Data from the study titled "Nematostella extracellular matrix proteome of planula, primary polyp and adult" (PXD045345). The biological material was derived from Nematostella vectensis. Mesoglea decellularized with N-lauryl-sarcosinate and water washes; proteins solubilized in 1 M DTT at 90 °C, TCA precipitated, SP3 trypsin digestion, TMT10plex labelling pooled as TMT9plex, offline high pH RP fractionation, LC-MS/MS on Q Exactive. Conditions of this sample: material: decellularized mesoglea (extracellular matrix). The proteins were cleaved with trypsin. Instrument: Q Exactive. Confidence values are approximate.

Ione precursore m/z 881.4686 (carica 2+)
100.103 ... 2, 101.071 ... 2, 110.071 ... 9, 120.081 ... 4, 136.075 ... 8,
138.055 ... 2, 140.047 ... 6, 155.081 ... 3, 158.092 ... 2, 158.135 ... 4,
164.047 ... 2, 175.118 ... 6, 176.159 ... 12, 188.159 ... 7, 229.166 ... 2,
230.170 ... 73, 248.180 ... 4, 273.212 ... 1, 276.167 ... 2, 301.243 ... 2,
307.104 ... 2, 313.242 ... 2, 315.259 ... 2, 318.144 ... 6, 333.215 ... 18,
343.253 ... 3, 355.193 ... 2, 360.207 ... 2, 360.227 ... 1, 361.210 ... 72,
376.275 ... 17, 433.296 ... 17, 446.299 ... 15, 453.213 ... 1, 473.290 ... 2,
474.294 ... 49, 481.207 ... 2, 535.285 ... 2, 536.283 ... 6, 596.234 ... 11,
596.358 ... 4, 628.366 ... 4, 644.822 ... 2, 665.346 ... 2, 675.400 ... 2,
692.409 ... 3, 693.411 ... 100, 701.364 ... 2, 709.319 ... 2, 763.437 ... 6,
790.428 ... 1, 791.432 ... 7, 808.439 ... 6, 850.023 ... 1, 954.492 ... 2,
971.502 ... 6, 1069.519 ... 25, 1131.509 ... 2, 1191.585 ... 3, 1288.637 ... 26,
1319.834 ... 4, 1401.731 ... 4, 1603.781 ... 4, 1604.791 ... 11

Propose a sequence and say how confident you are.
* (+229.16)-MLPGYYDPYGK(+229.16) (near certain)

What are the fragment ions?
y1+ 376.275
y2+ 433.296
y3+ 596.358
y4+ 693.411
y5+ 808.439
y6+ 971.502
y8+ 1191.585
y9+ 1288.637
y9++ 644.822
y10+ 1401.731
y10++ 701.364
b1+ 361.210
b2+ 474.294
b4+ 628.366
b5+ 791.432
b6+ 954.492
b7+ 1069.519
y4-H2O+ 675.400
y5-H2O+ 790.428
a1+ 333.215
a2+ 446.299
a5+ 763.437
internal-PG 155.081
internal-PGY 318.144
internal-PGYY 481.207
internal-PGYYD 596.234
immonium Y 136.075
intact tag 230.170

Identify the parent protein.
Glycosyl transferase family 25 domain-containing protein (NEMVEDRAFT_v1g229027, A7RYV3), residues 381 to 391.

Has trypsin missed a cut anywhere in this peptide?
No missed cleavages.

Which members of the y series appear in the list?
y1, y2, y3, y4, y5, y6, y8, y9 and y10.

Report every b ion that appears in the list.
b1, b2, b4, b5, b6 and b7.